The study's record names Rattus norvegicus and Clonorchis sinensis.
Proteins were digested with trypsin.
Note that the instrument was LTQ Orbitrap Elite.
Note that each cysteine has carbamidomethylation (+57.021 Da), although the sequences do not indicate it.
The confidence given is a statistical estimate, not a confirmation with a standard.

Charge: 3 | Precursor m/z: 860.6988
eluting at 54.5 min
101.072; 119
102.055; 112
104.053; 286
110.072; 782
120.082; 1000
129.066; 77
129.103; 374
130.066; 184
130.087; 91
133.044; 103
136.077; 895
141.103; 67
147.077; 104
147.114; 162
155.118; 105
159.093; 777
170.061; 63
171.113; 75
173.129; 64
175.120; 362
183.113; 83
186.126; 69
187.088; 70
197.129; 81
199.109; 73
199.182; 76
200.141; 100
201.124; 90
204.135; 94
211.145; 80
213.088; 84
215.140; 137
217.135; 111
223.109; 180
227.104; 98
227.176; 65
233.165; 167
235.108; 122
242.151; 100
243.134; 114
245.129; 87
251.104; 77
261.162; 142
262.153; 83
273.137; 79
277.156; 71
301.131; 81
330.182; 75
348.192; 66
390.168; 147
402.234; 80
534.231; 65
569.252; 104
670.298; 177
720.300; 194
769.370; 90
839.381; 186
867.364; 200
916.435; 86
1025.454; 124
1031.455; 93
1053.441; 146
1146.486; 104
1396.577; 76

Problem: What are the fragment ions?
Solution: 175.12 y1+ +R, 262.15 y2+ +S, 569.25 y4+ +CF, 670.30 y5+ +T, 769.37 y6+ +V, 916.44 y7+ +F, 1031.46 y8+ +D, 1146.49 y9+ +D, 1396.58 y11+ +SY, 534.23 b4+, 720.30 b6+ +GE, 867.36 b7+ +F, 1053.44 b8+ +W, 245.13 y2-NH3+, 1025.45 a8+, 173.13 internal VT-CO, 183.11 internal VT-H2O, 201.12 internal VT, 223.11 internal SY-CO, 235.11 internal FS, 251.10 internal SY, 330.18 internal FVT-H2O, 348.19 internal FVT, 102.06 E immonium, 104.05 M immonium, 120.08 F immonium, 133.04 C(cam) immonium, 136.08 Y immonium, 159.09 W immonium

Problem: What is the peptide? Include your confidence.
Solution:
#1 FRDDGEFWMSYDDFVTCFSR [0.99]

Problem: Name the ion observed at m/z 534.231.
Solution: m/z 534.231 represents b4+, namely the first 4 residues (FRDD), charge 1+.

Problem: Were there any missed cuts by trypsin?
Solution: 1: after R2.